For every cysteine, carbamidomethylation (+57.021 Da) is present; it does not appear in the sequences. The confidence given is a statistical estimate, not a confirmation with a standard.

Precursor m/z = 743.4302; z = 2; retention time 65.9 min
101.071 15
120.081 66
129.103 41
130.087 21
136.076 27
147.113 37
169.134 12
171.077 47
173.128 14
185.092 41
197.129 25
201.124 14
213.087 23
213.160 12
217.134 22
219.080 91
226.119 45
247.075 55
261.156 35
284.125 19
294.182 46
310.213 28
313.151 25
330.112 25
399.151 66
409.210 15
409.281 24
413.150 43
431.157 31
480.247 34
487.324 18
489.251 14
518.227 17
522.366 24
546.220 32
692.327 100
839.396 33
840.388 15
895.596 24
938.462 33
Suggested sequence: FPQSMPVIVLINK
Estimated confidence: probable, 90%
Not ruled out: none
Modifications: none
Formula: C70H116N16O17S
Error: +2.2 ppm
Intensity explained: 21%
Cleavages seen: 4 of 12
Measured neutral mass: 1484.846 Da
Stretches of unproven order: F1-M5, P6-V9
Assigned peaks: 147.113 y1, 261.156 y2, 487.324 y4, 895.596 y8, 129.103 y1-H2O, 130.087 y1-NH3, 217.134 a2, 101.071 Q immonium, 120.081 F immonium
Probable co-eluting peptide: DMTTVVFPDADFK/2 at m/z 743.35, with 247.075 b2, 294.182 y2, 409.210 y3, 480.247 y4, 692.327 y6, 839.396 y7, 938.462 y8

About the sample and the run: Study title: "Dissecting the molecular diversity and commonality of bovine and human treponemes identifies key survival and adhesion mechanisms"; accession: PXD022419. Experimental condition: material: cell pellet. Digestion: trypsin. Acquisition was done on Q Exactive.